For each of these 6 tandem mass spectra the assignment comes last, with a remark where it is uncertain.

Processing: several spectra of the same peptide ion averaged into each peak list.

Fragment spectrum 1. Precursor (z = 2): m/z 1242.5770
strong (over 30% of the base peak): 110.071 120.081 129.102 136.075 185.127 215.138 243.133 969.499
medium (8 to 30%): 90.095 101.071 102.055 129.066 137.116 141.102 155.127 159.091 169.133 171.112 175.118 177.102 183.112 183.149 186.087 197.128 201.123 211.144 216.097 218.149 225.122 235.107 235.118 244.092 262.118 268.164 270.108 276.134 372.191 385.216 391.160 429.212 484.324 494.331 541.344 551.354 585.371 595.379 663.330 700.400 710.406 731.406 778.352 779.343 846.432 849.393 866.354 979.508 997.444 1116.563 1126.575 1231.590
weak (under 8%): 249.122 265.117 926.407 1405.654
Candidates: {"GDLKGFEFGVFDWHAN(deam)GTATDAK": 0.60, "another sequence or form": 0.40}
Peaks accounted for:
102.055 Imm-E
110.071 Imm-H
120.081 Imm-F
129.102 y1-H2O+
159.091 Imm-W
201.123 y2-NH3+
218.149 y2+
663.330 y7+
778.352 y8+
849.393 y9+

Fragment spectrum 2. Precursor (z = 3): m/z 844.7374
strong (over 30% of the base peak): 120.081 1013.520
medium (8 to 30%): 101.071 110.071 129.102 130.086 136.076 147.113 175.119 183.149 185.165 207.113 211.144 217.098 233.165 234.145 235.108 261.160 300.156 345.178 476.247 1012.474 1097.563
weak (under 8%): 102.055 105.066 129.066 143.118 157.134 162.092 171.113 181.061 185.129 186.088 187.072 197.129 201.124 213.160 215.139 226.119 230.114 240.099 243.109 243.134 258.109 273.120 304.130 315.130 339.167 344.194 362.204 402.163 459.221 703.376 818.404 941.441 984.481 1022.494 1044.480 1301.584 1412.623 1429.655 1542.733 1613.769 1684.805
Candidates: {"FSSQGEIVAALQEQGFDNINQSK with a sodium ion in place of a proton (+21.982 Da) (unlocalised)": 0.99}
Peaks accounted for:
101.071 Imm-Q
102.055 Imm-E
120.081 Imm-F
129.102 y1-H2O+
130.086 y1-NH3+
143.118 internal VA-CO
147.113 y1+
157.134 internal AL-CO
171.113 internal VA
185.129 internal AL
185.165 internal IV-CO
186.088 internal QG
187.072 internal GE
207.113 a2+
213.160 internal IV
215.139 internal EI-CO
217.098 b2-H2O+
230.114 y4-NH3++
234.145 y2+
235.108 b2+
243.109 internal NQ
243.134 internal EI
273.120 internal SQG
300.156 internal GEI
304.130 b3-H2O+
315.130 internal QGE
344.194 y3-H2O+
345.178 y3-NH3+
362.204 y3+
402.163 internal SQGE
459.221 y4-NH3+
476.247 y4+
703.376 y6+
818.404 y7+
1013.520 y18++
1022.494 y9+
1301.584 y11+
1412.623 y12-NH3+
1429.655 y12+
1542.733 y13+
1613.769 y14+
1684.805 y15+

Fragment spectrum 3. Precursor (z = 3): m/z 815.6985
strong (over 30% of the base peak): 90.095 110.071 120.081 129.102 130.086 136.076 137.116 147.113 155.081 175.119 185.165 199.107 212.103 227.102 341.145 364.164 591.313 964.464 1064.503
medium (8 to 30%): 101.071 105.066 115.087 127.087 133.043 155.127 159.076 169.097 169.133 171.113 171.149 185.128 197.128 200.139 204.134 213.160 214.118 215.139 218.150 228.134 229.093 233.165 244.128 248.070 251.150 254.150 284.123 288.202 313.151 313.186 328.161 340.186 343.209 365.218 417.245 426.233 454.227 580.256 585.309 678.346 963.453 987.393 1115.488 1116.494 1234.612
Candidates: {"GGPEIVNN(deam)LGCADCHNTASPEFAK": 0.45, "GGPEIVN(deam)NLGCADCHNTASPEFAK": 0.45, "another sequence or form": 0.10}
Localization is not certain.
Peaks accounted for for the first candidate:
110.071 Imm-H
120.081 Imm-F
129.102 y1-H2O+
130.086 y1-NH3+
147.113 y1+
200.139 y2-H2O+
212.103 b3+
218.150 y2+
284.123 internal GPE
313.151 a4+
340.186 internal PEI
341.145 b4+
365.218 y3+
426.233 a5+
454.227 b5+
591.313 y5+
678.346 y6+
964.464 y9+

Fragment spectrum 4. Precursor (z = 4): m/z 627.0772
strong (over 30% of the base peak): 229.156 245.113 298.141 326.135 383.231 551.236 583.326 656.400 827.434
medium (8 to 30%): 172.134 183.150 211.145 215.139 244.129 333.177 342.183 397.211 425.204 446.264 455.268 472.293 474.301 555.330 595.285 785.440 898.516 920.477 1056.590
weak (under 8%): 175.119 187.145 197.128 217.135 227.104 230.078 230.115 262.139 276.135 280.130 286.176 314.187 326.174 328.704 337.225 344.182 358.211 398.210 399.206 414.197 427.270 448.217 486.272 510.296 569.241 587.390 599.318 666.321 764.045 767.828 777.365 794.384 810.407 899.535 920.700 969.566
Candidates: {"FQTAFAQLADN(deam)LQSALEPILADK": 0.99}
Mods: deamidation on N11
Residues whose order the peaks leave open: F1-Q2, T3-A4, L8-Q13, P18-I19, D22-K23
Peaks accounted for:
244.129 y2-H2O+
245.113 y2-NH3+
262.139 y2+
276.135 b2+
328.704 y6++
333.177 y3+
446.264 y4+
448.217 b4+
510.296 internal PILAD
595.285 b5+
656.400 y6+
666.321 b6+
777.365 b7-NH3+
785.440 y7+
794.384 b7+
898.516 y8+
920.477 y17++
969.566 y9+
1056.590 y10+

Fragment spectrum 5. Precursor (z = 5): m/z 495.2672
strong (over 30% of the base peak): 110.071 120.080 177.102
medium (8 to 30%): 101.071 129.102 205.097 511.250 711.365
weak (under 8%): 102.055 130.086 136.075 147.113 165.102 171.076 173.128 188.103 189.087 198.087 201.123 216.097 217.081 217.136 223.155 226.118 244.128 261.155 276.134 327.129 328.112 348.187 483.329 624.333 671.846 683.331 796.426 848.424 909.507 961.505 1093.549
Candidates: {"GFQSEVKQLLHLMIHSLYSNK": 0.99}
Mods: none
Residues whose order the peaks leave open: G1-F2, Q3-L10, H11-M13
Peaks accounted for:
101.071 Imm-Q
102.055 Imm-E
110.071 Imm-H
120.080 Imm-F
129.102 y1-H2O+
130.086 y1-NH3+
136.075 Imm-Y
147.113 y1+
173.128 internal SL-CO
177.102 a2+
188.103 internal QS-CO
189.087 internal SE-CO
198.087 internal QS-H2O
201.123 internal SL
205.097 b2+
216.097 internal QS
217.081 internal SE
244.128 y2-NH3+
261.155 y2+
276.134 internal FQ
348.187 y3+
483.329 internal KQLL
511.250 y4+
624.333 y5+
671.846 y11++
711.365 y6+
848.424 y7+
961.505 y8+

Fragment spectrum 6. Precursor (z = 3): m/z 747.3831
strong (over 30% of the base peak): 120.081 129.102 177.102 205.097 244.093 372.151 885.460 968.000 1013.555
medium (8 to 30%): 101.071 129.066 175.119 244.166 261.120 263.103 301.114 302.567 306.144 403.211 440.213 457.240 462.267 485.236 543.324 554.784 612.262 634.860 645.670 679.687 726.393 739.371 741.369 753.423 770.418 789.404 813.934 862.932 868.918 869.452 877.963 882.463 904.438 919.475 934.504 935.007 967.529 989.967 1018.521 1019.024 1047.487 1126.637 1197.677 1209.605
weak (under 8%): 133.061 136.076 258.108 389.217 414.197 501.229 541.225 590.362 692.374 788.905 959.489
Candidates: {"GFTPLFRPDTPEEYKSTVR": 0.99}
Mods: none
Residues whose order the peaks leave open: G1-F2, R7-D9, P11-E12, S16-V18
Peaks accounted for:
120.081 Imm-F
136.076 Imm-Y
175.119 y1+
177.102 a2+
205.097 b2+
306.144 b3+
462.267 y4+
554.784 y9++
590.362 y5+
645.670 y16+++
726.393 internal PLFRPD
753.423 y6+
789.404 y13++
862.932 y14++
882.463 y7+
919.475 y15++
959.489 y16-NH3++
968.000 y16++
1018.521 y17++
1019.024 y17++ 13C
1209.605 y10+

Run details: organism=Escherichia coli. The peptide ions were fragmented by HCD.